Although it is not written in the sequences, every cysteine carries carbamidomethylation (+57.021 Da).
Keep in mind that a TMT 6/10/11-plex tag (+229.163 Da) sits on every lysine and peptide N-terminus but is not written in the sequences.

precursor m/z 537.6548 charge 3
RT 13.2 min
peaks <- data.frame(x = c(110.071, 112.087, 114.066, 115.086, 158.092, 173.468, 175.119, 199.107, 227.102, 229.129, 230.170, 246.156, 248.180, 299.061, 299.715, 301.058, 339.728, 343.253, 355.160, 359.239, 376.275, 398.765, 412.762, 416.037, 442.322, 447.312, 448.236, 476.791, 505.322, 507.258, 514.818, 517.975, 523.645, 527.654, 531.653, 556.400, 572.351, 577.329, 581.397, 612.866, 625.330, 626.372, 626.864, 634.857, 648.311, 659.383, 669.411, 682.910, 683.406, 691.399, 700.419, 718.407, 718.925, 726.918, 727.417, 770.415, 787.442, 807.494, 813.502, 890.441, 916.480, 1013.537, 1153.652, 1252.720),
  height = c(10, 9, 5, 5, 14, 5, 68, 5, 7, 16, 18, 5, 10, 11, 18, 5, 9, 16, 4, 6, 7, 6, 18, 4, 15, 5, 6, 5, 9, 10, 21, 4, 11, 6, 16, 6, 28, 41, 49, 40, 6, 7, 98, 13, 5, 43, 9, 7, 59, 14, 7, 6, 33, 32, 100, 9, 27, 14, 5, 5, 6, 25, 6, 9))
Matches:
- LVRPEQSGGVIAR [99%]
PTMs: only the fixed ones | Explained intensity: 65% | Bond coverage: 11 of 12 | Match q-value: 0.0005 | Precursor neutral mass: 1609.943 Da
Ions assigned: {"R-NH3 immonium": 112.087, "y1-NH3": 158.092, "y1": 175.119, "int. PE-CO": 199.107, "int. PE": 227.102, "y2-NH3": 229.129, "whole tag": 230.170, "y2": 246.156, "b3++": 299.715, "b4-NH3++": 339.728, "b1": 343.253, "int. PEQ": 355.160, "y3": 359.239, "b5++": 412.762, "b2": 442.322, "b6++": 476.791, "precursor-H2O+++": 531.653, "y6": 572.351, "b9++": 577.329, "b3-NH3": 581.397, "b10++": 626.864, "y12++": 634.857, "y7": 659.383, "b11++": 683.406, "b12++": 718.925, "y8-NH3": 770.415, "y8": 787.442, "b5-NH3": 807.494, "y9": 916.480, "y10": 1013.537, "b9": 1153.652, "b10": 1252.720}

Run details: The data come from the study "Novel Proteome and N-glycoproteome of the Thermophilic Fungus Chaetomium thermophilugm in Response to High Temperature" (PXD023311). The sample under study is from Thermochaetoides thermophila. Experimental condition: strain: CGMCC 3.17990; material: mycelium; medium: CCM medium; time: 3 days growth; temperature: 30, 50 and 55 °C mixed in one TMT set; fraction: 5. The protease used was trypsin. Data were collected with HCD fragmentation on Q Exactive Plus.